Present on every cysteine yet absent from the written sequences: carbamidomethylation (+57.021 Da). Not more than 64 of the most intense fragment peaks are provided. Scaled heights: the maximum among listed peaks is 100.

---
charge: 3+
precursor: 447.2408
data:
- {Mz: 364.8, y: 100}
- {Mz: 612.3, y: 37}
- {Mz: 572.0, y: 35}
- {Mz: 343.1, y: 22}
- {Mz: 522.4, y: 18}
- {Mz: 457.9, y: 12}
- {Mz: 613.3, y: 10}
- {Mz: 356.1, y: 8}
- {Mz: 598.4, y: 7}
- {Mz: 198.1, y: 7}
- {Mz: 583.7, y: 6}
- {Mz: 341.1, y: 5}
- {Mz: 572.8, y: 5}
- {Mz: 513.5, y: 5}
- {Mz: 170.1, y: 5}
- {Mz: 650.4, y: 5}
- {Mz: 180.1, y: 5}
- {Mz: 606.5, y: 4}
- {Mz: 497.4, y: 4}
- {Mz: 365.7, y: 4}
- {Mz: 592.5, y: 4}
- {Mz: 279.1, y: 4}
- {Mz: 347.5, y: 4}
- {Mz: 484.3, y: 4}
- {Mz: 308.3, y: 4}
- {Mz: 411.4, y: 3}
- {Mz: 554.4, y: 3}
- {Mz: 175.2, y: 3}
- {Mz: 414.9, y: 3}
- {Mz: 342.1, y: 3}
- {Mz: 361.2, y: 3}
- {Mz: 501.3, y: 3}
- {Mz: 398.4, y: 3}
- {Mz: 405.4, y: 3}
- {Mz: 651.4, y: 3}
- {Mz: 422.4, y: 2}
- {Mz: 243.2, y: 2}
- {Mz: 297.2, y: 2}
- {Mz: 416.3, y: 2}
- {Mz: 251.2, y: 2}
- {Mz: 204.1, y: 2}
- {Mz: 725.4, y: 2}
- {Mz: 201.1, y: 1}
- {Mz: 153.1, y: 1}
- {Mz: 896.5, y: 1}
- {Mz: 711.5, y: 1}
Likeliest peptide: EIAVSLDRSGHR, high
Mods: none
Elemental formula: C55H94N20O19
Monoisotopic mass: 1338.7004 Da
Intensity explained: 44%
Cleavages seen: 4 of 11
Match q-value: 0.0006
Precursor neutral mass: 1338.701 Da
Stretches of unproven order: E1-I2, V4-D7, R8-H11
Ions assigned: y1 = 175.2, b2 = 243.2, y9^3 = 343.1, b7^2 = 364.8, y5 = 612.3

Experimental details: organism=Arabidopsis thaliana. Enzyme: trypsin. Note that the instrument was LTQ Orbitrap Velos. Fragment masses are of low resolution, good to about 0.5 m/z.